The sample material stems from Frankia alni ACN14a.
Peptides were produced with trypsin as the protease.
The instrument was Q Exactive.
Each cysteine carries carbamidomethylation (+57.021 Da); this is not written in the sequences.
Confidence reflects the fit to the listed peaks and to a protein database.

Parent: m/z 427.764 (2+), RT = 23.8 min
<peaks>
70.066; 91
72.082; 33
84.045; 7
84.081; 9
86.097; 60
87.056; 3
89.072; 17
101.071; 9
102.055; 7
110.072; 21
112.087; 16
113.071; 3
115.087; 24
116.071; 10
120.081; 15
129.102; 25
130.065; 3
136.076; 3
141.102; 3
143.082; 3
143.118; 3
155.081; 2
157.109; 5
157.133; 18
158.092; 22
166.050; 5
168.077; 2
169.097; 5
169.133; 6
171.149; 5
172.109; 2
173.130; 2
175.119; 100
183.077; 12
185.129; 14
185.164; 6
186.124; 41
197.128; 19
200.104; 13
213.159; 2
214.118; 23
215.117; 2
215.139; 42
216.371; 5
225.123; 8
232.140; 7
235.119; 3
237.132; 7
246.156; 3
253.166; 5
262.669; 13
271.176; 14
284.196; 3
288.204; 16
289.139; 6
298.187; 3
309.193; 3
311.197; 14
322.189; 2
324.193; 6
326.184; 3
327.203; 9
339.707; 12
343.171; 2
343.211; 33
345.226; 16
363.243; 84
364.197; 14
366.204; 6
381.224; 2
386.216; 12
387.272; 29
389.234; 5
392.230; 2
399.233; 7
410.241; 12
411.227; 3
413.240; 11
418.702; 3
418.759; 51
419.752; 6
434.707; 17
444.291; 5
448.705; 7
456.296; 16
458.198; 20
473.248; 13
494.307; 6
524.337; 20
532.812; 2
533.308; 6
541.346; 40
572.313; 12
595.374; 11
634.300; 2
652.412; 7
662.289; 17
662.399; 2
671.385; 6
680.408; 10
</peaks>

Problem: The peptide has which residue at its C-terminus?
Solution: The residue is arginine (R).

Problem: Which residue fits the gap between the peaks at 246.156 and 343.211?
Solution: Difference 97.055, in line with proline (P) (residue mass 97.053).

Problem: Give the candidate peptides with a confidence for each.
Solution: ELRLPAR
Confidence: near certain
Alternatives: none in contention

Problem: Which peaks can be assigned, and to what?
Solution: 175.12 is y1 +R | 246.16 is y2 +A | 343.21 is y3 +P | 456.30 is y4 +L | 363.24 is y6^2+ +LR | 399.23 is b3 +ELR | 680.41 is b6 +LPA | 157.11 is y1-H2O | 158.09 is y1-NH3 | 326.18 is y3-NH3 | 595.37 is y5-NH3 | 298.19 is y5-NH3^2+ | 225.12 is b2-H2O | 381.22 is b3-H2O | 494.31 is b4-H2O | 662.40 is b6-H2O | 102.06 is a1 | 215.14 is a2 | 652.41 is a6 | 418.76 is precursor-H2O^2+ | 141.10 is int(PA-CO) | 169.10 is int(PA) | 70.07 is P immonium | 84.05 is E-H2O immonium | 86.10 is L/I immonium | 112.09 is R-NH3 immonium

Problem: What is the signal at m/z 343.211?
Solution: It is y3 at m/z 343.211: the last 3 residues (PAR), charge 1+.